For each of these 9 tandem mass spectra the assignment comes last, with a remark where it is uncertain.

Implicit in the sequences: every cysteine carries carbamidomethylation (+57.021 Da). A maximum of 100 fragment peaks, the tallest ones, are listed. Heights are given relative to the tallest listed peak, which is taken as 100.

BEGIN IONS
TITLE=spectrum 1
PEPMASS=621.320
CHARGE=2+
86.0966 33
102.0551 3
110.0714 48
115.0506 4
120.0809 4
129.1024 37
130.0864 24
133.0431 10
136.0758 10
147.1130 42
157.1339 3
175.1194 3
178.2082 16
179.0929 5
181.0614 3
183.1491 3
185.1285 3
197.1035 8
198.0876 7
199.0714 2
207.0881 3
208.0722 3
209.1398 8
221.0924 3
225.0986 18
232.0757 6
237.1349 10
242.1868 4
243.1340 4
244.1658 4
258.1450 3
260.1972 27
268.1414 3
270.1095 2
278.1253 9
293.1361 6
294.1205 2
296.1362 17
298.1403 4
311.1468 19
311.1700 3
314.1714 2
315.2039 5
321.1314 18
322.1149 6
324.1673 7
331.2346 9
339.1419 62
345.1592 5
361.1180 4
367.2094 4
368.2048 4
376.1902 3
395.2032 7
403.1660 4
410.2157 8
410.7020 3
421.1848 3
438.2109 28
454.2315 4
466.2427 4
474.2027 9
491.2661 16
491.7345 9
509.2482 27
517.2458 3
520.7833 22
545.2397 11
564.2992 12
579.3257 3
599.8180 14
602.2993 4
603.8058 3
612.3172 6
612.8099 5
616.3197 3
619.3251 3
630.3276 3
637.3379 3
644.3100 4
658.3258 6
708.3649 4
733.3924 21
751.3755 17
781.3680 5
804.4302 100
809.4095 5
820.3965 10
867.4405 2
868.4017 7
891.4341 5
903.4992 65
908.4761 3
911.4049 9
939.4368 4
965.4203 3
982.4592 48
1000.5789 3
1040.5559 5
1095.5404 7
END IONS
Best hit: [+42.0106]-ASHVALECALK isolated at M+1, probability 0.90
Mods: acetylation on the N-terminus | Molecular formula: C53H89N15O17S | Theoretical neutral mass: 1239.6282 Da | Explained intensity: 47% | Measured neutral mass: 1240.625 Da (M+1 peak) | Order taken from the database: none
Explained peaks: 147.1130 y(1); 260.1972 y(2); 331.2346 y(3); 491.2661 y(4); 733.3924 y(6); 804.4302 y(7); 903.4992 y(8); 1040.5559 y(9); 520.7833 y(9)^2+; 564.2992 y(10)^2+; 311.1700 b(6)^2+; 129.1024 y(1)-H2O; 130.0864 y(1)-NH3; 242.1868 y(2)-H2O; 602.2993 y(5)-H2O; 314.1714 int(ALE); 324.1673 int(SHV); 345.1592 int(CAL); 361.1180 int(ECA); 395.2032 int(SHVA); 403.1660 int(LEC); 474.2027 int(ALEC); 86.0966 imm. L/I; 102.0551 imm. E; 110.0714 imm. H; 133.0431 imm. C(cam)

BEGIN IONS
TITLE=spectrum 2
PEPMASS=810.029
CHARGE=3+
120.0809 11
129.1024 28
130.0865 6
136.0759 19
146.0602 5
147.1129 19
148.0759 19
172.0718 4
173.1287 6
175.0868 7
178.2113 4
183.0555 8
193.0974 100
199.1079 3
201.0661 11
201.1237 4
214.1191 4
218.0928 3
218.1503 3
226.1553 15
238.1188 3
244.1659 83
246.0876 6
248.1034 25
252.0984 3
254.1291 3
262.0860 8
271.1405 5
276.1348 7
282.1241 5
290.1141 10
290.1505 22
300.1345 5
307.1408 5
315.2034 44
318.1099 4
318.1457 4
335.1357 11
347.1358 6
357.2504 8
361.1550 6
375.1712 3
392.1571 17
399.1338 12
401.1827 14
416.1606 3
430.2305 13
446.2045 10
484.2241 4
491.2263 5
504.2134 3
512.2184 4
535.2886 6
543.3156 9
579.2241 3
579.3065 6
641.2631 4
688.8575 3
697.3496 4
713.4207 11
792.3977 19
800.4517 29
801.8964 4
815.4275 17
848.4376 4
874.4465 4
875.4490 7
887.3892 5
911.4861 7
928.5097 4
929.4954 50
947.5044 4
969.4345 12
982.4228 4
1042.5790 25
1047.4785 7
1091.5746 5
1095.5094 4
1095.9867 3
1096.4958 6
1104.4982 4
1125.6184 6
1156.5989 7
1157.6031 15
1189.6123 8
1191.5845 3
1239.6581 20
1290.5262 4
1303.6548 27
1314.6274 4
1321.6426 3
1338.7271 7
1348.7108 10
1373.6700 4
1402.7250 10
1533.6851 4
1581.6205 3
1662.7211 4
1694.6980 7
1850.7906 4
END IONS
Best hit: [+42.0106]-DAS[+79.9663]S[+79.9663]FKWVNM[+15.9949]IESGIIDPAK isolated at M+2, probability 0.90
Mods: acetylation on the N-terminus, phosphorylation on S3, phosphorylation on S4 and oxidation on M10 | Molecular formula: C101H158N24O39P2S | Theoretical neutral mass: 2425.0314 Da | Explained intensity: 33% | Measured neutral mass: 2427.065 Da (M+2 peak) | Order taken from the database: D1-W7, G14-I15
Explained peaks: 147.1129 y(1); 218.1503 y(2); 315.2034 y(3); 430.2305 y(4); 543.3156 y(5); 713.4207 y(7); 800.4517 y(8); 929.4954 y(9); 1042.5790 y(10); 1189.6123 y(11); 1303.6548 y(12); 1402.7250 y(13); 129.1024 y(1)-H2O; 130.0865 y(1)-NH3; 201.1237 y(2)-NH3; 911.4861 y(9)-H2O; 1125.6184 y(11)-CH4SO; 1239.6581 y(12)-CH4SO; 1338.7271 y(13)-CH4SO; 361.1550 int(VNM[+15.9949]); 375.1712 int(NM[+15.9949]I); 504.2134 int(NM[+15.9949]IE); 120.0809 imm. F

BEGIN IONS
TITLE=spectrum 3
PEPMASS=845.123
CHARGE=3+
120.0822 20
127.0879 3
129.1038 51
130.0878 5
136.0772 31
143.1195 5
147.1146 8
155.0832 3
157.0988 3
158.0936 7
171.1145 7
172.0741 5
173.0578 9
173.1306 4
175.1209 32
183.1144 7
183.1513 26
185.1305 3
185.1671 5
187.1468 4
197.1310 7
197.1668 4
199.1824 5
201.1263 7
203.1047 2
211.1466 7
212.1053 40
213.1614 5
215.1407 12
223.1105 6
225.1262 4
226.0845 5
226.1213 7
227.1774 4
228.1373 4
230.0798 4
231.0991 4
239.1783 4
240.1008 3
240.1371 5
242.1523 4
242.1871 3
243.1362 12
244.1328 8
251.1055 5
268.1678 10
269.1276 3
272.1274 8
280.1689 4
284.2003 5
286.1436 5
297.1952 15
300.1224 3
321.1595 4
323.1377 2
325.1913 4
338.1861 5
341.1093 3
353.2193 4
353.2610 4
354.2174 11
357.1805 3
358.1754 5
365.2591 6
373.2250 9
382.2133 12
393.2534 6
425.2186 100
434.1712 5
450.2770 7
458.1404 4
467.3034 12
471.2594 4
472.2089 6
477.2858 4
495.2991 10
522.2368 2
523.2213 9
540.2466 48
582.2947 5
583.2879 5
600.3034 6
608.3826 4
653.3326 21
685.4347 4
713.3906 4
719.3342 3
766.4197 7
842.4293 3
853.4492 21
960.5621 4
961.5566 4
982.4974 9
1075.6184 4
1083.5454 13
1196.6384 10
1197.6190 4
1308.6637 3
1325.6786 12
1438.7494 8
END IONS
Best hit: GGPLGLLENDKIELTESLIN[+0.9840]SYR isolated at M+1, probability 0.90; or GGPLGLLEN[+0.9840]DKIELTESLIN[+0.9840]SYR, probability 0.10
The extra dalton could be deamidation or an isotope peak.
Mods: deamidation on N20 | Molecular formula: C111H182N28O39 | Theoretical neutral mass: 2531.3119 Da | Explained intensity: 70% | Measured neutral mass: 2532.347 Da (M+1 peak) | Order taken from the database: G1-P3, E8-K11
Explained peaks (best match): 175.1209 y(1); 338.1861 y(2); 425.2186 y(3); 540.2466 y(4); 653.3326 y(5); 766.4197 y(6); 853.4492 y(7); 982.4974 y(8); 1083.5454 y(9); 1196.6384 y(10); 1325.6786 y(11); 1438.7494 y(12); 212.1053 b(3); 325.1913 b(4); 382.2133 b(5); 495.2991 b(6); 608.3826 b(7); 158.0936 y(1)-NH3; 321.1595 y(2)-NH3; 522.2368 y(4)-H2O; 523.2213 y(4)-NH3; 477.2858 b(6)-H2O; 297.1952 a(4); 354.2174 a(5); 467.3034 a(6); 127.0879 int(GP-CO); 143.1195 int(LG-CO); 155.0832 int(GP); 171.1145 int(LG); 173.1306 int(SL-CO); 183.1144 int(SL-H2O); 183.1513 int(PL-CO); 187.1468 int(LT-CO); 197.1310 int(LT-H2O); 199.1824 int(LL-CO); 201.1263 int(SL); 203.1047 int(TE-CO); 211.1466 int(PL); 215.1407 int(LT); 223.1105 int(SY-CO); 225.1262 int(LE-H2O); 227.1774 int(LL); 230.0798 int(ND); 231.0991 int(TE); 242.1871 int(KI); 243.1362 int(LE); 244.1328 int(DK); 251.1055 int(SY); 268.1678 int(GPL); 284.2003 int(LGL); 357.1805 int(LEN); 358.1754 int(NDK); 471.2594 int(NDKI); 472.2089 int(LEND); 136.0772 imm. Y

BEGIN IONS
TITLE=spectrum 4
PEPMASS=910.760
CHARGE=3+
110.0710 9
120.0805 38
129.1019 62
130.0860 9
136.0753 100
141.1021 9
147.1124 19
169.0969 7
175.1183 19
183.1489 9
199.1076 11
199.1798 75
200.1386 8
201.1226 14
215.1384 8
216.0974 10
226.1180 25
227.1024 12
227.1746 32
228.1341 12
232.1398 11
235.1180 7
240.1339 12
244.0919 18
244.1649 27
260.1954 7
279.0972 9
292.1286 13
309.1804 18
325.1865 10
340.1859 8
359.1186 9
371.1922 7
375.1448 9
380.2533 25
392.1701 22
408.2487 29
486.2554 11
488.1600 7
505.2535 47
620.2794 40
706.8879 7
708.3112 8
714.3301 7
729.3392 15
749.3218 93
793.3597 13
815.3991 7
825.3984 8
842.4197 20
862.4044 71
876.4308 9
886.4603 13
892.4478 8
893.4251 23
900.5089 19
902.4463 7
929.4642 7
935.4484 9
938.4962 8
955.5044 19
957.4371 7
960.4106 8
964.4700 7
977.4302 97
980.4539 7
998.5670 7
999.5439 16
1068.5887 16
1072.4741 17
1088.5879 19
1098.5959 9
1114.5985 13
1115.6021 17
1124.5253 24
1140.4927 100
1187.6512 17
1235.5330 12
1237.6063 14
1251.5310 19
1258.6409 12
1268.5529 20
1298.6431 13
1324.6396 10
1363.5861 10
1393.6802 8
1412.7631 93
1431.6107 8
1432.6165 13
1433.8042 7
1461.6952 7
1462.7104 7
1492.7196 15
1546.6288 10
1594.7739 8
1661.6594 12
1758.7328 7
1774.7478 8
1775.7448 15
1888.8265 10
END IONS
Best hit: IINEDEKIIDDYQYDIEDLCGR isolated at M+1, probability 0.99
Mods: only the fixed ones | Molecular formula: C117H181N29O44S | Theoretical neutral mass: 2728.2538 Da | Explained intensity: 53% | Measured neutral mass: 2729.258 Da (M+1 peak) | Order taken from the database: N3-E6
Explained peaks: 175.1183 y(1); 232.1398 y(2); 392.1701 y(3); 505.2535 y(4); 620.2794 y(5); 749.3218 y(6); 862.4044 y(7); 977.4302 y(8); 1140.4927 y(9); 1268.5529 y(10); 1431.6107 y(11); 1546.6288 y(12); 1661.6594 y(13); 1774.7478 y(14); 227.1746 b(2); 714.3301 b(6); 842.4197 b(7); 955.5044 b(8); 1068.5887 b(9); 1298.6431 b(11); 1461.6952 b(12); 375.1448 y(3)-NH3; 960.4106 y(8)-NH3; 1251.5310 y(10)-NH3; 825.3984 b(7)-NH3; 199.1798 a(2); 200.1386 int(IN-CO); 216.0974 int(NE-CO); 228.1341 int(IN); 244.0919 int(NE); 279.0972 int(DY); 292.1286 int(YQ); 359.1186 int(NED); 486.2554 int(DEKI); 488.1600 int(NEDE); 136.0753 imm. Y; 1432.6165 y(11) 13C; 1462.7104 b(12) 13C; 1775.7448 y(14) 13C

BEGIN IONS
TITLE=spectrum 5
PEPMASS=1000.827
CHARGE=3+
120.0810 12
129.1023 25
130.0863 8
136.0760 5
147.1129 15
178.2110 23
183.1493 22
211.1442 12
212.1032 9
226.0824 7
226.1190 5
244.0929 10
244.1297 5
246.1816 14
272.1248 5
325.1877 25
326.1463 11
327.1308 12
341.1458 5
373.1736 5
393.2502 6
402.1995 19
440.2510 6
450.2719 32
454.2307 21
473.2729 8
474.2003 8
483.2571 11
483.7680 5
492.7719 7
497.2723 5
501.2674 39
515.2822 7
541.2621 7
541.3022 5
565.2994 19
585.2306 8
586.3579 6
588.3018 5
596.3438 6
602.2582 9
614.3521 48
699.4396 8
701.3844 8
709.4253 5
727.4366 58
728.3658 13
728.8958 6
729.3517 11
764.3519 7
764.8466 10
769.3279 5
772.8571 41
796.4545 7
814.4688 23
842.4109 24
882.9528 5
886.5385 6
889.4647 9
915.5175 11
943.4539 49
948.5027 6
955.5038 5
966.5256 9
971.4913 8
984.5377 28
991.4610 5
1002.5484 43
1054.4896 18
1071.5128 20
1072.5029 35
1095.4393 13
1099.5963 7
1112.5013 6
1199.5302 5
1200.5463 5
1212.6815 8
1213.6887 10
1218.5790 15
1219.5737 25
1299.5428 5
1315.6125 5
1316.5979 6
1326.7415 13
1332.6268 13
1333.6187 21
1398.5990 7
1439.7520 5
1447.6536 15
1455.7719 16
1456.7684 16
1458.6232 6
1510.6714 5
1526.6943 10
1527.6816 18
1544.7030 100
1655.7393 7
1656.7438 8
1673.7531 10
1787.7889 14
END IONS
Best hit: no peptide assigned
Measured neutral mass: 2999.459 Da

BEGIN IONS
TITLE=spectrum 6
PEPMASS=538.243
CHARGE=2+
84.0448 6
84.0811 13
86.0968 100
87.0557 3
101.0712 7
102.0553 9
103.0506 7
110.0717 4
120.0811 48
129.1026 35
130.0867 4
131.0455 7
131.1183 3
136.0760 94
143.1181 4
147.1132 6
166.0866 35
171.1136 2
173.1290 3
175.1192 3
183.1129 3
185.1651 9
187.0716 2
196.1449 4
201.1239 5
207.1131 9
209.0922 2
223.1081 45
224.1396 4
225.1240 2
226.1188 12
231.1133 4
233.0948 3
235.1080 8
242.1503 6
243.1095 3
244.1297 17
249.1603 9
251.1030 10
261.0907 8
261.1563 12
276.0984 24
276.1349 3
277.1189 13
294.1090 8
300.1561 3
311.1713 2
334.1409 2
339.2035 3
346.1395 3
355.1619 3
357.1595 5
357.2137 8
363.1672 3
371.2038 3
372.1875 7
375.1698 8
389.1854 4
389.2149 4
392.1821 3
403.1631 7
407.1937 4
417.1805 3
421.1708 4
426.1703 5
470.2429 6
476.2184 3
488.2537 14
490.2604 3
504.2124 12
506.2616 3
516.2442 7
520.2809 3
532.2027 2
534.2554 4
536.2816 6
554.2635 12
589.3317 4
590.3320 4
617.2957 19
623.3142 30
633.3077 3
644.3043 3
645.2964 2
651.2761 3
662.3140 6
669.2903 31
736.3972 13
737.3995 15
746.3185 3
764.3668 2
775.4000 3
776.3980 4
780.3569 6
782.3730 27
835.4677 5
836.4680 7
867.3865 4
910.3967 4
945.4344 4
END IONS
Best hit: [+42.0106]-SYIDKMEF isolated at M+1, probability 0.90
Mods: acetylation on the N-terminus | Molecular formula: C49H71N9O16S | Theoretical neutral mass: 1073.4739 Da | Explained intensity: 47% | Measured neutral mass: 1074.471 Da (M+1 peak) | Order taken from the database: none
Explained peaks: 166.0866 y(1); 426.1703 y(3); 554.2635 y(4); 669.2903 y(5); 782.3730 y(6); 945.4344 y(7); 780.3569 b(6); 277.1189 y(2)-H2O; 651.2761 y(5)-H2O; 764.3668 y(6)-H2O; 102.0553 a(1); 357.2137 int(IDK); 375.1698 int(DKM); 389.1854 int(KME); 392.1821 int(YID); 488.2537 int(IDKM); 504.2124 int(DKME); 520.2809 int(YIDK); 84.0448 imm. E-H2O; 84.0811 imm. K-NH3; 86.0968 imm. L/I; 120.0811 imm. F; 136.0760 imm. Y

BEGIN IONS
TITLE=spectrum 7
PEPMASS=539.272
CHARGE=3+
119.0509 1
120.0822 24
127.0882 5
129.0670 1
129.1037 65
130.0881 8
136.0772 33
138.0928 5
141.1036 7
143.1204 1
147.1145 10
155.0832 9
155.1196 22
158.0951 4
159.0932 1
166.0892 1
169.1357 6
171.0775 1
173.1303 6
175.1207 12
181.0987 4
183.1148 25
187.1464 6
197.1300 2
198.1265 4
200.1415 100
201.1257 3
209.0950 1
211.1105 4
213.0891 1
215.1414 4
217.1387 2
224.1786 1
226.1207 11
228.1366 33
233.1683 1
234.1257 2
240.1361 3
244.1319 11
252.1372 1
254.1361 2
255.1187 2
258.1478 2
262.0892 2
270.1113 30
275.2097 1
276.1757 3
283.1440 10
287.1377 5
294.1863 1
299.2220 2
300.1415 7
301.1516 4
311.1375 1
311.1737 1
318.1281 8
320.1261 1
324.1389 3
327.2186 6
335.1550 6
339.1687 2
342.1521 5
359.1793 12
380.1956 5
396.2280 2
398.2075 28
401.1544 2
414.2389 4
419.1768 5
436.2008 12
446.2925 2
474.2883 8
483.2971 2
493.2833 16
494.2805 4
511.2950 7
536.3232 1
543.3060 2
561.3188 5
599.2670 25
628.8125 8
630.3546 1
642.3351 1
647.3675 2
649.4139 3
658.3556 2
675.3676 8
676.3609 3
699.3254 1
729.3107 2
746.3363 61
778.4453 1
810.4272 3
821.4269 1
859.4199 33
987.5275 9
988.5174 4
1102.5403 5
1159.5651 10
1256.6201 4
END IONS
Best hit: NLMPGDKIFYTCR isolated at M+1, probability 0.99
Mods: only the fixed ones | Molecular formula: C71H111N19O20S2 | Theoretical neutral mass: 1613.7694 Da | Explained intensity: 63% | Measured neutral mass: 1614.794 Da (M+1 peak) | Order taken from the database: N1-L2
Explained peaks: 175.1207 y(1); 335.1550 y(2); 436.2008 y(3); 599.2670 y(4); 300.1415 y(4)^2+; 746.3363 y(5); 859.4199 y(6); 987.5275 y(7); 1102.5403 y(8); 1159.5651 y(9); 1256.6201 y(10); 628.8125 y(10)^2+; 228.1366 b(2); 359.1793 b(3); 158.0951 y(1)-NH3; 318.1281 y(2)-NH3; 419.1768 y(3)-NH3; 729.3107 y(5)-NH3; 211.1105 b(2)-NH3; 342.1521 b(3)-NH3; 200.1415 a(2); 127.0882 int(PG-CO); 155.0832 int(PG); 244.1319 int(DK); 262.0892 int(TC); 270.1113 int(PGD); 283.1440 int(FY-CO); 301.1516 int(GDK); 311.1375 int(FY); 398.2075 int(PGDK); 401.1544 int(MPGD); 414.2389 int(GDKI); 511.2950 int(PGDKI); 658.3556 int(PGDKIF); 120.0822 imm. F; 136.0772 imm. Y; 988.5174 y(7) 13C

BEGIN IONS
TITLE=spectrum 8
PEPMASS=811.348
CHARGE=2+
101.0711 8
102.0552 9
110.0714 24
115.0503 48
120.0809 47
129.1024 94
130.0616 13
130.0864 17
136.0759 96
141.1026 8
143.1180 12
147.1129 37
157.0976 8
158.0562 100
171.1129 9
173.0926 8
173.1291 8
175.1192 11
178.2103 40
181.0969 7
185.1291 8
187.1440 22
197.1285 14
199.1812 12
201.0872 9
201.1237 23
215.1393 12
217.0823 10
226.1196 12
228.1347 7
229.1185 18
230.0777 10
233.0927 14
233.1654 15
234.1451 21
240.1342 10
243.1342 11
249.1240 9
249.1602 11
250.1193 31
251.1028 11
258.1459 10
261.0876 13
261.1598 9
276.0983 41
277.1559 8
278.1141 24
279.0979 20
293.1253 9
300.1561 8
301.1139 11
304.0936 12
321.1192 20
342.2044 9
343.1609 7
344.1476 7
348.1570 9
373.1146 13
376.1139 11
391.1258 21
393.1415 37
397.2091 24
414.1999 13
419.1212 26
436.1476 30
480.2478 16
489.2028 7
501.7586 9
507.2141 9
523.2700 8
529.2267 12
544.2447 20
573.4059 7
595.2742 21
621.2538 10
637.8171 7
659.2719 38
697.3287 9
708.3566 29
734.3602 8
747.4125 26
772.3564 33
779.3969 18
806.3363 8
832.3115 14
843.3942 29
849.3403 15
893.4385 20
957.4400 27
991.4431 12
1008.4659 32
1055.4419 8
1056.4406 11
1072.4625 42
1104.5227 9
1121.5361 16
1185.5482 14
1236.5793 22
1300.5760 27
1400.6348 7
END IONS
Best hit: unidentified
Measured neutral mass: 1620.681 Da

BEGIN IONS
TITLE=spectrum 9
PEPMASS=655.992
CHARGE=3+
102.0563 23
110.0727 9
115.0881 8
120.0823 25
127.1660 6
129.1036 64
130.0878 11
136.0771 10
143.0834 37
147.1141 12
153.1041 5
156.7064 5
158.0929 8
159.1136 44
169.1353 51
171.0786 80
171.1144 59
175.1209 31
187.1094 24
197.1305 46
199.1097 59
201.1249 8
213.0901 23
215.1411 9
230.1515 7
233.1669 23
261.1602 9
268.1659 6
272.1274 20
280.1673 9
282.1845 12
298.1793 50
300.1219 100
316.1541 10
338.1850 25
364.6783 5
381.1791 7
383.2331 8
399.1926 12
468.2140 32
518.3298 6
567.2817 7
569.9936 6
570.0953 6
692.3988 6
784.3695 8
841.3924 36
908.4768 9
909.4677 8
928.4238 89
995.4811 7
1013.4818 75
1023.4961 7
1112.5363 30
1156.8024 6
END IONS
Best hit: no reliable match
Measured neutral mass: 1964.954 Da

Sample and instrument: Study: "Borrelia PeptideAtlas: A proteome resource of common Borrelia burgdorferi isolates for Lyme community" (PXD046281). The sample was taken from Borreliella burgdorferi.